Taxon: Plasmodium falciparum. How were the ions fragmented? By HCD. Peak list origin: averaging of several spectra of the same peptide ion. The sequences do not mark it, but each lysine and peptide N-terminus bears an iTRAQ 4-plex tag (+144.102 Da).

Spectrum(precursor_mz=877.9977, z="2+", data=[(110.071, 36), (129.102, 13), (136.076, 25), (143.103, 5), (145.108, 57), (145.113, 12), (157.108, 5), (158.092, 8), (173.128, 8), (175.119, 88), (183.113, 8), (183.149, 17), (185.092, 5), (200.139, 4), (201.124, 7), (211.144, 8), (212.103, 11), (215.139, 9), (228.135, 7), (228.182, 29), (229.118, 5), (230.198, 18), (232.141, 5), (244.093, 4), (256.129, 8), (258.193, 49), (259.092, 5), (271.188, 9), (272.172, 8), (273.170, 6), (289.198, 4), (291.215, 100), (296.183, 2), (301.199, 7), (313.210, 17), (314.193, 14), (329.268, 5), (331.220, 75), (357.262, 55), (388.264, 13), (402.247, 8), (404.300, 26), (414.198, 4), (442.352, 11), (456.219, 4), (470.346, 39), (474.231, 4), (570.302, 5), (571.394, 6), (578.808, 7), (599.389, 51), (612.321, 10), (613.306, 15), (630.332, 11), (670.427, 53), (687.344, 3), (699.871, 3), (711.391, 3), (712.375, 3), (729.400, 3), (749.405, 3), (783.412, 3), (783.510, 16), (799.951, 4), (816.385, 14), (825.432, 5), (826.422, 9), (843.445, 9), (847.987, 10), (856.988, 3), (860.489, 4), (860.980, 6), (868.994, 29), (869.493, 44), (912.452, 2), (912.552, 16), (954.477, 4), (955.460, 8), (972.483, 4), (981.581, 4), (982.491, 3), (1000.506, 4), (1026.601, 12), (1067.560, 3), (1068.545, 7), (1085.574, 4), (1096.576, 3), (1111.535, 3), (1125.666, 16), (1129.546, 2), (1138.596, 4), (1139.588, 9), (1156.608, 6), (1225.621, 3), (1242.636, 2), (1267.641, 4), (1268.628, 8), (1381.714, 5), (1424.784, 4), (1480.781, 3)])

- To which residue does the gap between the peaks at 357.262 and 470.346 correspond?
  A residue mass of 113.084, that of leucine or isoleucine (L/I), matches the observed gap of 113.084.

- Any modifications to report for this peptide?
  No, nothing to report.

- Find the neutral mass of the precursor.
  First m/z − 1.00728, then × 2: 1753.981 Da.

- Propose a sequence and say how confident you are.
  1) LVLEALENVPSDRR - 0.99

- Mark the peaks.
  cleaved tag 145.108
y1-H2O 157.108
y1-NH3 158.092
y1 175.119
internal-PS 185.092
a1 230.198
internal-EN 244.093
b1 258.193
y2-H2O 313.210
y2-NH3 314.193
a2 329.268
y2 331.220
b2 357.262
a3 442.352
internal-PSDR 456.219
b3 470.346
a4 571.394
y10(2+) 578.808
b4 599.389
y5-H2O 612.321
y5-NH3 613.306
y5 630.332
b5 670.427
y12(2+) 699.871
y6-H2O 711.391
y6-NH3 712.375
y6 729.400
y13(2+) 749.405
b6 783.510
y7-H2O 825.432
y7-NH3 826.422
y7 843.445
precursor-H2O(2+) 868.994
precursor-NH3(2+) 869.493
b7 912.552
y8-H2O 954.477
y8-NH3 955.460
y8 972.483
b8 1026.601
y9-H2O 1067.560
y9-NH3 1068.545
y9 1085.574
b9 1125.666
y10-H2O 1138.596
y10-NH3 1139.588
y10 1156.608
y11-H2O 1267.641
y11-NH3 1268.628
y12-NH3 1381.714
b12 1424.784
y13-NH3 1480.781

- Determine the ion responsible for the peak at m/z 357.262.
  Assignment for m/z 357.262: b2, i.e. the first 2 residues (LV), charge 1+.